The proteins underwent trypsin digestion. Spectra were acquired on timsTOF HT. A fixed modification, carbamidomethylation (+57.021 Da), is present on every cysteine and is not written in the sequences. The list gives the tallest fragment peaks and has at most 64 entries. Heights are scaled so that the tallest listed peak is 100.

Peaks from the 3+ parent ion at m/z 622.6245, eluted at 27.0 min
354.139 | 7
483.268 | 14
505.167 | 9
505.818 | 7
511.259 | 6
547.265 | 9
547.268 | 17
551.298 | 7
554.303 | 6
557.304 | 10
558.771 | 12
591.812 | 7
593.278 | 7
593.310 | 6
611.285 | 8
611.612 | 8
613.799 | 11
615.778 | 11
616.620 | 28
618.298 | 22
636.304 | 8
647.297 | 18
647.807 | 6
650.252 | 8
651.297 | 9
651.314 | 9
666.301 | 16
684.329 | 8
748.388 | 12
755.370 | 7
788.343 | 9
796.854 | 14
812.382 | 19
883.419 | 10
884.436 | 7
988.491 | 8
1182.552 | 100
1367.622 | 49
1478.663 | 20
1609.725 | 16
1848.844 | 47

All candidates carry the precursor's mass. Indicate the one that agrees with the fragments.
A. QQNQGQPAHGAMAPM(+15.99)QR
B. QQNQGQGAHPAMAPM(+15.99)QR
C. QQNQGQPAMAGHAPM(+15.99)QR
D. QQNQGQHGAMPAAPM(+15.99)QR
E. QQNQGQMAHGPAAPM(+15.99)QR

Option: C; peptide: QQNQGQPAMAGHAPM(+15.99)QR. b and y ions that find a matching peak: 6 for A, 6 for B, 9 for C, 6 for D and 6 for E.

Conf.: confident
Annotated peaks: 354.139: b3-17, 483.268: y4-64, 547.265: y4, 554.303: y5-64, 615.778: b12-18(2+), 616.620: precursor-18(3+), 618.298: y5, 647.297: y12-17(2+), 651.297: b13-18(2+), 666.301: b6-18, 684.329: y13(2+), 748.388: y7-64, 755.370: y6, 796.854: y15-17(2+), 812.382: y7, 883.419: y8, 1182.552: y11, 1367.622: y13, 1478.663: y14-17, 1609.725: y15